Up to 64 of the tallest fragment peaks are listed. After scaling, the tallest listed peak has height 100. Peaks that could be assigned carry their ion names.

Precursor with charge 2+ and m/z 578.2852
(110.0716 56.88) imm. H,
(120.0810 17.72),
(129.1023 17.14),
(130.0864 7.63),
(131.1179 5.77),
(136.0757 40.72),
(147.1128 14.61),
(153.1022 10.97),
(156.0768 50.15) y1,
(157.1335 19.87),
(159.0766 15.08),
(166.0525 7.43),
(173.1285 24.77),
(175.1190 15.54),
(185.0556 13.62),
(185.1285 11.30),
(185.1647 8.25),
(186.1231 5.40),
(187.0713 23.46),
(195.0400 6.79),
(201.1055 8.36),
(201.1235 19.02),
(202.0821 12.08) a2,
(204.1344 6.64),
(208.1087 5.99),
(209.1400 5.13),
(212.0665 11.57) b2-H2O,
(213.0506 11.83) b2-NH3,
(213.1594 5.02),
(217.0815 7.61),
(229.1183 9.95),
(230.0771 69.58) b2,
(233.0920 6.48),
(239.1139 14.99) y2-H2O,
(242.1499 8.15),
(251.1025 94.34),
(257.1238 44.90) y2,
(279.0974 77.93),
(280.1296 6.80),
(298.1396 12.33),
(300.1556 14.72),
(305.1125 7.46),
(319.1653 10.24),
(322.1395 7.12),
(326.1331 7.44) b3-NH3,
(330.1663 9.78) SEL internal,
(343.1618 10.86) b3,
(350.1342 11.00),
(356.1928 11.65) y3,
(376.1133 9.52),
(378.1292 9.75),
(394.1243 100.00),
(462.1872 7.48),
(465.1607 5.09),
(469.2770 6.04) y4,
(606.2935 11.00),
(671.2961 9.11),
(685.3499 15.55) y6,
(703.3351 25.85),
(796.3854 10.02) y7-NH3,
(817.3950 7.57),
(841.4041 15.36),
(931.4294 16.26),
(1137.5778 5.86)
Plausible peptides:
1. DNLQSELVTH (prob. 99%)
PTMs: none
Elemental formula: C48H78N14O19
Calculated mass: 1154.5568 Da
Share of listed intensity explained: 30%
Cleavage: one end was not made by the enzyme
Order not fixed by the main ion series: D1-N2, S5-E6

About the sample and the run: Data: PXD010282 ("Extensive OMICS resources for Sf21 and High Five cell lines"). Species in the dataset: Spodoptera frugiperda and Trichoplusia ni. Experimental condition: strain: Sf21; material: cells; extract: tryptic peptides, high pH reversed-phase prefractionated; method: MaxQuant Andromeda peak list, HCD FTMS. Digestion protease: trypsin. Note that fragments of known charge are reported as if singly charged.